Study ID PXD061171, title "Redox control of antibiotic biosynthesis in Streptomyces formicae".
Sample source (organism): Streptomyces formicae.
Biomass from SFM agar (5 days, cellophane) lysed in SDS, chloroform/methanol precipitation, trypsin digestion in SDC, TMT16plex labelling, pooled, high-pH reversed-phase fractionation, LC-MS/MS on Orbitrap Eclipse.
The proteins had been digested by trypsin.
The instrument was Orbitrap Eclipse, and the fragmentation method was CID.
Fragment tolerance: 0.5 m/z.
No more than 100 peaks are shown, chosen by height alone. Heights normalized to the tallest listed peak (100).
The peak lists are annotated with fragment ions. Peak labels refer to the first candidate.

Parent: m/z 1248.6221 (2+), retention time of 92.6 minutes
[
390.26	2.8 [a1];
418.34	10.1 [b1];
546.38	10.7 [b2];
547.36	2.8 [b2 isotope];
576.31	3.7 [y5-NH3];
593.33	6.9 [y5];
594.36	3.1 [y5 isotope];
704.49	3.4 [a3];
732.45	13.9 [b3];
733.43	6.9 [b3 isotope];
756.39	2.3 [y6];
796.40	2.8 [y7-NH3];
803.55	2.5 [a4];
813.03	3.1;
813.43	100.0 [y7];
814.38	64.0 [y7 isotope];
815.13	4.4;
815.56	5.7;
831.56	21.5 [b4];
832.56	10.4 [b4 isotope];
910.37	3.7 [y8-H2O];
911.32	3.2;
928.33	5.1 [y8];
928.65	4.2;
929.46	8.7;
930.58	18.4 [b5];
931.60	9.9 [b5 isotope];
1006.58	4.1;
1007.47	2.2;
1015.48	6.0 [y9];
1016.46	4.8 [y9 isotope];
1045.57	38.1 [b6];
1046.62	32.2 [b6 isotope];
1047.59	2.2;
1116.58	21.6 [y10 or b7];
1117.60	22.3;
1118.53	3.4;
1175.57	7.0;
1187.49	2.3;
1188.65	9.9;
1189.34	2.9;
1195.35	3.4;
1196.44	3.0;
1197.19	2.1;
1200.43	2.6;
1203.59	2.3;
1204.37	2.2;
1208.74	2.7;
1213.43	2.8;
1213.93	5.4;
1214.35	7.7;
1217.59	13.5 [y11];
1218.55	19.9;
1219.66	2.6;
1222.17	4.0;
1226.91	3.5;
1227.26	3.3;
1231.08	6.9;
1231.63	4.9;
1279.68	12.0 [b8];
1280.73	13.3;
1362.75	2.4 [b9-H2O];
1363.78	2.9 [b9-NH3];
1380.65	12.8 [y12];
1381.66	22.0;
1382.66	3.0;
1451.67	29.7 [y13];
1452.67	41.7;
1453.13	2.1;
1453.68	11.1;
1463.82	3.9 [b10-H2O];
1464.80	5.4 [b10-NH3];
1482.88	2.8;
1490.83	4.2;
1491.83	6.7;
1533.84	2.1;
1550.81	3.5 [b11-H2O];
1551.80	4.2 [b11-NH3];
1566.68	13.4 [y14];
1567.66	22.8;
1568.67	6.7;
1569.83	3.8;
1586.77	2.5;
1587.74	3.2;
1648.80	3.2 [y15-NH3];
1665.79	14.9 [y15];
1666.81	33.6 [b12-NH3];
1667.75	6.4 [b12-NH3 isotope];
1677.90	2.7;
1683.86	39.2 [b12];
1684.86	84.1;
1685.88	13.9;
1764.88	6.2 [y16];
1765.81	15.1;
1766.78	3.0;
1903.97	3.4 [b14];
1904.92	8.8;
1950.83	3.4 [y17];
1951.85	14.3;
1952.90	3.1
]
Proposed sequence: [+304.2071]-IQWVVDAYTTSN[+0.9840]GYPYASR (confidence 0.99)
Elemental formula: C108[13C]7H167N25[15N]2O35; Explained intensity: 58%; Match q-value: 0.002; Measured neutral mass: 2495.230 Da; Order taken from the database: P15-R19